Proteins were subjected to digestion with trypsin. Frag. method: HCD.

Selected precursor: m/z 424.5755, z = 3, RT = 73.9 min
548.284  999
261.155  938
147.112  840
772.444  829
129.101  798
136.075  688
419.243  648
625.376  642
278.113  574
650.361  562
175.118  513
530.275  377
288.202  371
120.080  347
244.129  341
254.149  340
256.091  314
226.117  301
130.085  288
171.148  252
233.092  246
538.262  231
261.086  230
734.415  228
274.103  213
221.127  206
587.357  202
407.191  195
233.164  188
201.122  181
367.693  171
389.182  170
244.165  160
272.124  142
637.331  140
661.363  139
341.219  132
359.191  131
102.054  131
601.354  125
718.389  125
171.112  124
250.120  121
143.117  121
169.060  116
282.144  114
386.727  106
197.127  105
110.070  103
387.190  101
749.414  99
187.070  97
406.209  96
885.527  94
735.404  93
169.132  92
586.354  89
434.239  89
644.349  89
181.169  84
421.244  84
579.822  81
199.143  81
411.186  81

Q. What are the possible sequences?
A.
- IGTDIFGARPPK, very high

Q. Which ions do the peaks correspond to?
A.
120.080 → imm. F
129.101 → y1-H2O+
130.085 → y1-NH3+
143.117 → a2+
147.112 → y1+
171.112 → b2+
244.165 → y2+
254.149 → b3-H2O+
256.091 → internal GTD-H2O
274.103 → internal GTD
341.219 → y3+
359.191 → a4+
386.727 → y7++
387.190 → b4+
579.822 → y11++
625.376 → y6+
772.444 → y7+
885.527 → y8+

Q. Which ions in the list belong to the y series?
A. y1, y2, y3, y6, y7, y8 and y11.

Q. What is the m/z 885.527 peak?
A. m/z 885.527 is due to y8+, that is, the last 8 residues (IFGARPPK), charge 1+.